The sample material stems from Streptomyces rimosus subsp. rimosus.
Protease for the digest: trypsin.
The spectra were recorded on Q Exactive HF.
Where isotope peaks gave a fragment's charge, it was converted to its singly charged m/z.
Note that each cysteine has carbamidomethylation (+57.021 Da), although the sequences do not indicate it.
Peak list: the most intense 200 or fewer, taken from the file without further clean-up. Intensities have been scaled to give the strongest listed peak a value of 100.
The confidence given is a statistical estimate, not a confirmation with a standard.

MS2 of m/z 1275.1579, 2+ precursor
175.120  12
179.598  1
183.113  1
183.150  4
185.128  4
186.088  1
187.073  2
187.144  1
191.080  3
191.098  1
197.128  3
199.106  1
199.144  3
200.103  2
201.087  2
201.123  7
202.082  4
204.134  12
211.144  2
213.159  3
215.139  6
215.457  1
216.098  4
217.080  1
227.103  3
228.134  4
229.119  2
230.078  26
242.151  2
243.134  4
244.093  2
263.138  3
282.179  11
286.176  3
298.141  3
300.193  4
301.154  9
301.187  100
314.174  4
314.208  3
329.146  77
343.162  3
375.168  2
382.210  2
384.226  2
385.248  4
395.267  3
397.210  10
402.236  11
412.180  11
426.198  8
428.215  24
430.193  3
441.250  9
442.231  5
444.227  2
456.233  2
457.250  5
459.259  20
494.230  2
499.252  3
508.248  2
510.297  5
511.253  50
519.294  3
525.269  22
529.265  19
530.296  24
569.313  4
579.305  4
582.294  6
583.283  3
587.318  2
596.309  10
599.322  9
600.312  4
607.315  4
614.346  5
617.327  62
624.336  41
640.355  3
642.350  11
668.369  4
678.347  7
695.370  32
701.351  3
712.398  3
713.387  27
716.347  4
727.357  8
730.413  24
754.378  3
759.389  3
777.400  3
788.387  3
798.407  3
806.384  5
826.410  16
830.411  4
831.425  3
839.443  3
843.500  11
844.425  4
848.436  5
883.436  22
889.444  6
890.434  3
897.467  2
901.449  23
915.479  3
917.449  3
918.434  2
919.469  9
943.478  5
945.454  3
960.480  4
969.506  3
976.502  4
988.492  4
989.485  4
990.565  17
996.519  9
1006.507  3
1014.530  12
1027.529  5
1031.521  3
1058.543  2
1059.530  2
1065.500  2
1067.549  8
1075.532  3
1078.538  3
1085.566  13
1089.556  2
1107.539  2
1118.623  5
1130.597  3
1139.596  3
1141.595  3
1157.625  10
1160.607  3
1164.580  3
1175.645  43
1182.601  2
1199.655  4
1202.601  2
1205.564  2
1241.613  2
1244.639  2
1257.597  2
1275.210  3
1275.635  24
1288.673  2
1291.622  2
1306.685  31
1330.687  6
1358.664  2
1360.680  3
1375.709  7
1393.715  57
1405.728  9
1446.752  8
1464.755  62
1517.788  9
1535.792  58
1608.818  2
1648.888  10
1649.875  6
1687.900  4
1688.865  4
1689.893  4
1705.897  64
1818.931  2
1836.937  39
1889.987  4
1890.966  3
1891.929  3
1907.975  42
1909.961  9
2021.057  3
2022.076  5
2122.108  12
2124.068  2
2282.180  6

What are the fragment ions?
183.11 internal VT-H2O; 185.13 internal IA; 186.09 internal GQ; 187.14 internal TI-CO; 197.13 internal TI-H2O; 199.11 internal TP; 199.14 internal VV; 201.12 internal VT; 202.08 a2; 204.13 y2; 215.14 internal TI; 216.10 internal SAG; 230.08 b2; 242.15 internal GLA; 286.18 internal TIA; 300.19 internal VVT; 301.15 a3; 301.19 y3; 314.17 internal DVV; 314.21 internal VTI; 329.15 b3; 384.23 y4-H2O; 385.25 internal VTIA; 402.24 y4; 428.22 b4; 441.25 y5-H2O; 442.23 y5-NH3; 459.26 y5; 511.25 b5-H2O; 529.27 b5; 530.30 y6; 599.32 y7-H2O; 617.33 y7; 624.34 b6-H2O; 642.35 b6; 695.37 b7-H2O; 712.40 y8-H2O; 713.39 b7; 730.41 y8; 759.39 y16-H2O++; 826.41 b8-H2O; 843.50 y9; 844.43 b8; 883.44 b9-H2O; 901.45 b9; 990.57 y10; 996.52 b10-H2O; 1014.53 b10; 1067.55 b11-H2O; 1085.57 b11; 1118.62 y11; 1157.63 y12-H2O; 1175.65 y12; 1288.67 y13-H2O; 1306.69 y13; 1375.71 y14-H2O; 1393.72 y14; 1446.75 y15-H2O; 1464.76 y15; 1517.79 y16-H2O; 1535.79 y16; 1648.89 y17; 1687.90 y18-H2O; 1688.87 y18-NH3; 1705.90 y18; 1818.93 y19-H2O; 1836.94 y19; 1890.97 y20-NH3; 1907.98 y20; 2021.06 y21; 2022.08 y21 isotope; 2122.11 y22

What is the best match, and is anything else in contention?
1) NDVVTIAMGLAASMGQFLLSAGTPGK - secure, 98%

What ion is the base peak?
Peak at m/z 301.187, assigned y3: the last 3 residues (PGK), charge 1+.

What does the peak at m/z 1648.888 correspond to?
Assignment for m/z 1648.888: y17, i.e. the last 17 residues (LAASMGQFLLSAGTPGK), charge 1+.

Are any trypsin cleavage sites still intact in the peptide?
Missed cleavages: none.

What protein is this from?
ATP-dependent Clp protease proteolytic subunit (clpP1, A0ABY3Z778), residues 86 to 111.